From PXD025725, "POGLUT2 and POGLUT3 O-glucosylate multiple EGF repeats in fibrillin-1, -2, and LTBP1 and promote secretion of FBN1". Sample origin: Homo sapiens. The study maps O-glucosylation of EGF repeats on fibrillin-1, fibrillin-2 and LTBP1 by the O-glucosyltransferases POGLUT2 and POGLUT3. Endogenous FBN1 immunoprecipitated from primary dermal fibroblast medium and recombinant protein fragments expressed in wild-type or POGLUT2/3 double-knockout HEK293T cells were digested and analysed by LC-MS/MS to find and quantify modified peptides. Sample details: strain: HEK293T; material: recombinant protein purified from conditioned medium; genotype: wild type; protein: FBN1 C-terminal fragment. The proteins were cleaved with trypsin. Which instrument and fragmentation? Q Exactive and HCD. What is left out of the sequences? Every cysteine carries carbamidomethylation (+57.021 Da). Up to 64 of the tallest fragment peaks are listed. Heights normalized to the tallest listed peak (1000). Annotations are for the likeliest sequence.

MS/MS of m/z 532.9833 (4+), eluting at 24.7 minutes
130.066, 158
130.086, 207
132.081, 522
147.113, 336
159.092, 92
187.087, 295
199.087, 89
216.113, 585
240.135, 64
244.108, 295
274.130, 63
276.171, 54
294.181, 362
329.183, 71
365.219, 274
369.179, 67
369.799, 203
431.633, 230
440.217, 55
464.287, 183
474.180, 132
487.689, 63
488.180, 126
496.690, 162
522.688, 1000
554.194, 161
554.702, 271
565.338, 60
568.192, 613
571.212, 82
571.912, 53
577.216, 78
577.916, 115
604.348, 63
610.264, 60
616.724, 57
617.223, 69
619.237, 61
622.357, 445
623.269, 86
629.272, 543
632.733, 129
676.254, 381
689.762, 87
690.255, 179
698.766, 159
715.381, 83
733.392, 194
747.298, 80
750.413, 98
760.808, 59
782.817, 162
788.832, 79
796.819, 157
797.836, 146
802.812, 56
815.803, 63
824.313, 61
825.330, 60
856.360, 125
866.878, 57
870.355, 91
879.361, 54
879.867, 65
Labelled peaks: y1-NH3+ at 130.09, y1+ at 147.11, W immonium at 159.09, a2+ at 216.11, b2+ at 244.11, y2-H2O+ at 276.17, y2+ at 294.18, int. GTVA at 329.18, y3+ at 365.22, b7++ at 431.63, y4+ at 464.29, b8++ at 488.18, y5+ at 565.34, b9++ at 568.19, y14+++ at 577.92, y6-H2O+ at 604.35, y15+++ at 610.26, b10++ at 616.72, b10++ iso1 at 617.22, y6+ at 622.36, y16+++ at 629.27, b11++ at 690.26, y7-NH3+ at 733.39, y7+ at 750.41, y13-H2O++ at 788.83, y13++ at 797.84, b14-H2O++ at 824.31
Best match: GWGPHCEICPFQGTVAFK and a calcium ion in place of two protons (+37.947 Da), position not fixed by the fragments
Chance of being right: 0.90
Close rivals: -
Species: Homo sapiens
Observed mass: 2127.904 Da